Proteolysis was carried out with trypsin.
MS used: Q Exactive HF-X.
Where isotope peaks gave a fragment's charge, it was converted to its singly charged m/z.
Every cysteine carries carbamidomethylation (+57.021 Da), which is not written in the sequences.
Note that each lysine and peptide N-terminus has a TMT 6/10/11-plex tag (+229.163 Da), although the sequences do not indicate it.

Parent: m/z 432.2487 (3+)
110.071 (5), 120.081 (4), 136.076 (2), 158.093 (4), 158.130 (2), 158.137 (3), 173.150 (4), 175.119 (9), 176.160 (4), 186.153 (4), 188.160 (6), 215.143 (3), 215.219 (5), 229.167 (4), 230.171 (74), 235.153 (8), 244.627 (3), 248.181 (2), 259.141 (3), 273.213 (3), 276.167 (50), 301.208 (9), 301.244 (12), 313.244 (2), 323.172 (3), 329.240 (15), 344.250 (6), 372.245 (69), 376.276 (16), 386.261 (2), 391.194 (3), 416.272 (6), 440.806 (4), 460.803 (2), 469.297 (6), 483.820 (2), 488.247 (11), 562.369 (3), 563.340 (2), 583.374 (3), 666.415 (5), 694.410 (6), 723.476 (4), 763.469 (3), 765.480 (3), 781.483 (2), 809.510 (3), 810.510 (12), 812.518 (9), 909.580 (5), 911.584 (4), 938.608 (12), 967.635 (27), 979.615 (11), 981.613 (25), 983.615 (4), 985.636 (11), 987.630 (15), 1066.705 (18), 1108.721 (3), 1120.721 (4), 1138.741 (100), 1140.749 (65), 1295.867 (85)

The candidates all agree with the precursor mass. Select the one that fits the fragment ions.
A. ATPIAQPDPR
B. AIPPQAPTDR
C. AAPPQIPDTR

It's C: AAPPQIPDTR.

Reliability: 99%
Ion assignments: 175.119 -> y1 +R | 276.167 -> y2 +T | 391.194 -> y3 +D | 488.247 -> y4 +P | 244.627 -> y4++ | 301.208 -> b1 +A | 372.245 -> b2 +A | 469.297 -> b3 +P | 694.410 -> b5 +PQ | 158.093 -> y1-NH3 | 259.141 -> y2-NH3 | 273.213 -> a1 | 344.250 -> a2 | 666.415 -> a5 | 323.172 -> internal PPQ | 230.171 -> whole tag